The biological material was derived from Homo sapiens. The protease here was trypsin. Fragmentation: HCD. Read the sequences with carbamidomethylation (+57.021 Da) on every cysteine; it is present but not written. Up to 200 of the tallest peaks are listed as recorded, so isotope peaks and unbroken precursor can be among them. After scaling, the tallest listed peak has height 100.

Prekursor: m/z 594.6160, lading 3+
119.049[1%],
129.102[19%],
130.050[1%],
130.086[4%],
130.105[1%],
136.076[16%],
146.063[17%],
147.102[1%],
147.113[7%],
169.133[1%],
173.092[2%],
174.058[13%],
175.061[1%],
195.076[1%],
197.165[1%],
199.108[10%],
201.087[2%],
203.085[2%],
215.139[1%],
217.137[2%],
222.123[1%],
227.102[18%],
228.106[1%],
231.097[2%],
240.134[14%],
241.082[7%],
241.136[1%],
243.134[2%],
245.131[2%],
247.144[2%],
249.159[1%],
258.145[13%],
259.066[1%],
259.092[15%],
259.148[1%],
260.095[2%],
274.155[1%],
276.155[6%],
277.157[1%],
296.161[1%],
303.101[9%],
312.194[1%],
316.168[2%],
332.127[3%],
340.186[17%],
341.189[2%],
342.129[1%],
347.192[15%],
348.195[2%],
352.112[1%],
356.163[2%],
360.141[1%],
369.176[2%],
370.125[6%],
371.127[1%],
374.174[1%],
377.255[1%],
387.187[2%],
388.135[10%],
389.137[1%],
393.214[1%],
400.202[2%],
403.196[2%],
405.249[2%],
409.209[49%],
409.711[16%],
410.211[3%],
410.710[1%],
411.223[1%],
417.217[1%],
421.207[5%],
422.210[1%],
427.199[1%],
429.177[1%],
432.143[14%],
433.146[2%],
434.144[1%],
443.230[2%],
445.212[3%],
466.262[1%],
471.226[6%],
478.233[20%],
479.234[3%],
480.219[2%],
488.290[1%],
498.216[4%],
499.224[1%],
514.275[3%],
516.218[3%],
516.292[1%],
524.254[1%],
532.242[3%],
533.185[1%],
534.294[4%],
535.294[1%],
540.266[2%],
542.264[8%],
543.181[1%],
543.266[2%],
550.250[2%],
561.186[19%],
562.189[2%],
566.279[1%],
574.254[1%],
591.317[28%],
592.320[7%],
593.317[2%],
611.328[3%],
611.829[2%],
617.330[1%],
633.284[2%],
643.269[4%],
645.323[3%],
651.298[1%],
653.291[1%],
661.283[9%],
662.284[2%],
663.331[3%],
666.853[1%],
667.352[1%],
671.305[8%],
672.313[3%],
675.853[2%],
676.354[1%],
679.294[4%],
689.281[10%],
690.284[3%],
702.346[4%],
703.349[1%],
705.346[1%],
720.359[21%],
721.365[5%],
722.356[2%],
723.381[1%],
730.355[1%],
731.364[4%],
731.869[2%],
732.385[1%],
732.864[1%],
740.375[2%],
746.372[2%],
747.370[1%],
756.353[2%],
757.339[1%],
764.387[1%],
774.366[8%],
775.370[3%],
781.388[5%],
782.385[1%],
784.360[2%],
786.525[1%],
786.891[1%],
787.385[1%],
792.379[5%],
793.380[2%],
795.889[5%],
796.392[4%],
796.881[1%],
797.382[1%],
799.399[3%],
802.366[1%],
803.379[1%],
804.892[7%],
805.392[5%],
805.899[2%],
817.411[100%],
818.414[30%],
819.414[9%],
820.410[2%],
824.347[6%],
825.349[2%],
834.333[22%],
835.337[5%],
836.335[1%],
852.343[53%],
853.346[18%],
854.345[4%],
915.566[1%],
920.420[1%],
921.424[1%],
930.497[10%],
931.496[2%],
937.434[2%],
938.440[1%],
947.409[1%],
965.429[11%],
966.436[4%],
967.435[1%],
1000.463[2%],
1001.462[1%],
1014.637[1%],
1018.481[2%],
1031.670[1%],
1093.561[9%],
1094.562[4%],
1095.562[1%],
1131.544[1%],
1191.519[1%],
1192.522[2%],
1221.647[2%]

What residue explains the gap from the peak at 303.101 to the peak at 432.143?
Observed 129.042, residue mass 129.043, matched to glutamate (E).

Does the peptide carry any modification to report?
Yes. Present: acetylation on the N-terminus.

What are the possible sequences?
(+42.01)-MEEEKYLPELMAEK
P(correct): 99%
Could also be: nothing close

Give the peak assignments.
147.113 = y1; 276.155 = y2; 347.192 = y3; 478.233 = y4; 591.317 = y5; 296.161 = y5++; 720.359 = y6; 817.411 = y7; 409.209 = y7++; 930.497 = y8; 1093.561 = y9; 1221.647 = y10; 611.328 = y10++; 675.853 = y11++; 740.375 = y12++; 804.892 = y13++; 174.058 = b1; 303.101 = b2; 432.143 = b3; 561.186 = b4; 689.281 = b5; 852.343 = b6; 965.429 = b7; 1191.519 = b9; 129.102 = y1-H2O; 130.086 = y1-NH3; 258.145 = y2-H2O; 702.346 = y6-H2O; 799.399 = y7-H2O; 400.202 = y7-H2O++; 666.853 = y11-H2O++; 731.364 = y12-H2O++; 795.889 = y13-H2O++; 543.181 = b4-H2O; 834.333 = b6-H2O; 947.409 = b7-H2O; 146.063 = a1; 661.283 = a5; 824.347 = a6; 937.434 = a7; 173.092 = int. AE-CO; 199.108 = int. PE-CO; 201.087 = int. AE; 203.085 = int. MA; 215.139 = int. EL-CO; 217.137 = int. LM-CO; 227.102 = int. PE; 231.097 = int. EE-CO; 241.082 = int. EE-H2O; 243.134 = int. EL; 245.131 = int. LM; 249.159 = int. YL-CO; 259.092 = int. EE; 277.157 = int. YL; 316.168 = int. LMA; 332.127 = int. MAE; 340.186 = int. LPE; 356.163 = int. ELM-H2O; 369.176 = int. EEK-H2O; 370.125 = int. EEE-H2O; 374.174 = int. ELM; 387.187 = int. EEK; 388.135 = int. EEE; 403.196 = int. EKY-H2O; 405.249 = int. KYL; 421.207 = int. EKY; 445.212 = int. ELMA; 471.226 = int. PELM; 534.294 = int. EKYL; 542.264 = int. PELMA; 550.250 = int. EEKY; 671.305 = int. PELMAE; 136.076 = Imm-Y; 130.105 = y1-H2O M+1; 175.061 = b1 M+1; 228.106 = int. PE M+1; 259.148 = y2-H2O M+1; 260.095 = int. EE M+1; 341.189 = int. LPE M+1; 348.195 = y3 M+1; 371.127 = int. EEE-H2O M+1; 389.137 = int. EEE M+1; 409.711 = y7++ M+1; 410.211 = y7++ M+2; 410.710 = y7++ M+3; 422.210 = int. EKY M+1; 433.146 = b3 M+1; 479.234 = y4 M+1; 535.294 = int. EKYL M+1; 543.266 = int. PELMA M+1; 562.189 = b4 M+1; 592.320 = y5 M+1; 593.317 = y5 M+2; 611.829 = y10++ M+1; 662.284 = a5 M+1; 667.352 = y11-H2O++ M+1; 672.313 = int. PELMAE M+1; 676.354 = y11++ M+1; 690.284 = b5 M+1; 703.349 = y6-H2O M+1; 721.365 = y6 M+1; 731.869 = y12-H2O++ M+1; 796.392 = y13-H2O++ M+1; 805.392 = y13++ M+1; 805.899 = y13++ M+2; 818.414 = y7 M+1; 819.414 = y7 M+2; 820.410 = y7 M+3; 825.349 = a6 M+1; 835.337 = b6-H2O M+1; 836.335 = b6-H2O M+2; 853.346 = b6 M+1; 854.345 = b6 M+2; 931.496 = y8 M+1; 938.440 = a7 M+1; 966.436 = b7 M+1; 967.435 = b7 M+2; 1094.562 = y9 M+1; 1095.562 = y9 M+2

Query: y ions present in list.
y1, y2, y3, y4, y5, y6, y7, y8, y9, y10, y11, y12 and y13.